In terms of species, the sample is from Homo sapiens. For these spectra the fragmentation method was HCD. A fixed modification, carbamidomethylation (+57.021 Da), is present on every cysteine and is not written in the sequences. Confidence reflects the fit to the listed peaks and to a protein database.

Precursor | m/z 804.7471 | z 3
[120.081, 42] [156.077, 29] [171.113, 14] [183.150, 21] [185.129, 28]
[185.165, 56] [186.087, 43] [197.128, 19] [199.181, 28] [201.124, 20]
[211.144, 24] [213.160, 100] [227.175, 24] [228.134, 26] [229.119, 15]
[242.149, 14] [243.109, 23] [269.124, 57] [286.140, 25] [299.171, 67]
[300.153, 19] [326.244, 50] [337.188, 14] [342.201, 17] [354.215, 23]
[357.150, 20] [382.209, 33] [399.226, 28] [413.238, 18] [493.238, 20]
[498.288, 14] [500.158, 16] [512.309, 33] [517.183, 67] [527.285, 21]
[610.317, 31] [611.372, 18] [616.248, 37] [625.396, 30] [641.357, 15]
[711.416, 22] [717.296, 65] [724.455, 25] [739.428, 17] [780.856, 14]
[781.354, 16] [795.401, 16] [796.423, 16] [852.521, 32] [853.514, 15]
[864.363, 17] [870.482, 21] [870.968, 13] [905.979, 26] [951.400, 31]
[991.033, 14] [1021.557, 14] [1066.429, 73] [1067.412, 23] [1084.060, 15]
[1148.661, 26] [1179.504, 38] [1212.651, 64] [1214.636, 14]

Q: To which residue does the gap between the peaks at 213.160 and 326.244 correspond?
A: That is a gap of 113.084, so it matches leucine or isoleucine (L/I) (residue mass 113.084).

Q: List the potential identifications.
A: VLIIDAVQPGNILDSFTVCNSH - secure

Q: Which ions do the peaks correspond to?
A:
y1+ 156.08
y2+ 243.11
y3+ 357.15
y4+ 517.18
y5+ 616.25
y6+ 717.30
y7+ 864.36
y8+ 951.40
y9+ 1066.43
y10+ 1179.50
y14++ 780.86
b2+ 213.16
b3+ 326.24
b6+ 625.40
b7+ 724.46
b8+ 852.52
y4-NH3+ 500.16
a2+ 185.17
int. AV 171.11
int. LI-CO 199.18
int. TV 201.12
int. LI 227.18
int. VQ 228.13
int. ID 229.12
int. PGN 269.12
int. DAV 286.14
int. AVQ 299.17
int. IDA 300.15
int. IID 342.20
int. VQPG 382.21
int. IDAV 399.23
int. IIDA 413.24
int. PGNILD 610.32
imm. F 120.08
y14++ M+1 781.35